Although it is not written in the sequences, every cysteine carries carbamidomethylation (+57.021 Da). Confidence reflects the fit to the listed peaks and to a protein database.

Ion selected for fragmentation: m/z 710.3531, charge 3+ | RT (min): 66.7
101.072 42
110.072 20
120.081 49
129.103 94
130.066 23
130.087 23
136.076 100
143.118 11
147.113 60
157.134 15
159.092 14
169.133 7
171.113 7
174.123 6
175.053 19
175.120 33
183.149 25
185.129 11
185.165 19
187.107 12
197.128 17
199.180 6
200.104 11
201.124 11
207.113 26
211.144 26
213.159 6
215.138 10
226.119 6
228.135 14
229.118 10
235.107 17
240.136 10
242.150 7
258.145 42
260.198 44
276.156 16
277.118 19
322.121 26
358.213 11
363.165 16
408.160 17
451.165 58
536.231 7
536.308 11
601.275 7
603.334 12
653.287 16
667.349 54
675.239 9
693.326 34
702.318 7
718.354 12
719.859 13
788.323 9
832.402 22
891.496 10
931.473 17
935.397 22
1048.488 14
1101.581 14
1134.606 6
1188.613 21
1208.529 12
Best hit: YAQLDVSYSGLVNDNWKR selected as M+1
Estimated confidence: 0.90
PTMs: none; Molecular formula: C95H142N26O30; Calculated mass: 2127.0385 Da; Matched intensity: 31%; Protein: Glycine N-acyltransferase-like protein 1 (GLYATL1, Q969I3); Residues: 171-188; Species: Homo sapiens
Matched peaks:
136.08,Y immonium
101.07,Q immonium
258.15,int. SGL
175.12,y1
207.11,a2
832.40,y6
1188.61,y10
931.47,y7
235.11,b2
363.17,b3
1101.58,y9
159.09,W immonium
719.86,y12++
718.35,y5
603.33,y4
240.14,int. SGL-H2O

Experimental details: Organism of origin: Homo sapiens. Experimental condition: material: liver tissue; method: LC-MS/MS, Q Exactive HF. The peptides result from digestion with trypsin. Fragmentation | HCD.